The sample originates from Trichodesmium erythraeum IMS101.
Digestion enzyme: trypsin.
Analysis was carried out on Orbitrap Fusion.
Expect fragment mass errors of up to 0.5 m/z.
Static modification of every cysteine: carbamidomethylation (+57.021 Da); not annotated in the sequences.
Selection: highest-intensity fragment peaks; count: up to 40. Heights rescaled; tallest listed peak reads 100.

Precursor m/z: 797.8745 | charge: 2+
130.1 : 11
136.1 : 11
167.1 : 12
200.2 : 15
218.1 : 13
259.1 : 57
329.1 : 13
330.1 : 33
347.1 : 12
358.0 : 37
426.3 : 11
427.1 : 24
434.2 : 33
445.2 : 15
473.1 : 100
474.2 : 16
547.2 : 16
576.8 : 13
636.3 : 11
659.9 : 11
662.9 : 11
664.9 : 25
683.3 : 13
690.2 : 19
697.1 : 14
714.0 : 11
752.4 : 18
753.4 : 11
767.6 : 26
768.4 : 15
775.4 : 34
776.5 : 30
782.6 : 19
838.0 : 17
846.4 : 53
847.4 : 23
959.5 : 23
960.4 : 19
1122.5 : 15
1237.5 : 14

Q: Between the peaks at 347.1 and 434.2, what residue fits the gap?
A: Difference 87.1, in line with serine (S) (residue mass 87.0).

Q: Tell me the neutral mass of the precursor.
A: The calculation (m/z − 1.00728) × 2 returns 1593.734 Da.

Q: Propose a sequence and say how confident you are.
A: (pyro)-QM(ox)VDYLANNLSEAK, 0.99

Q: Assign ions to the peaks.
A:
y2: 218.1
y3: 347.1
y4: 434.2
y5: 547.2
y7: 775.4
y8: 846.4
y9: 959.5
y10: 1122.5
y11: 1237.5
b2: 259.1
b3: 358.0
b4: 473.1
b5: 636.3
y2-H2O: 200.2
y3-H2O: 329.1
y12-H2O^2+: 659.9
a3: 330.1
a4: 445.2
Y immonium: 136.1
b4 13C: 474.2
y8 13C: 847.4

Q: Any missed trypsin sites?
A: No missed cleavages.

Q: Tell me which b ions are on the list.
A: b2, b3, b4 and b5.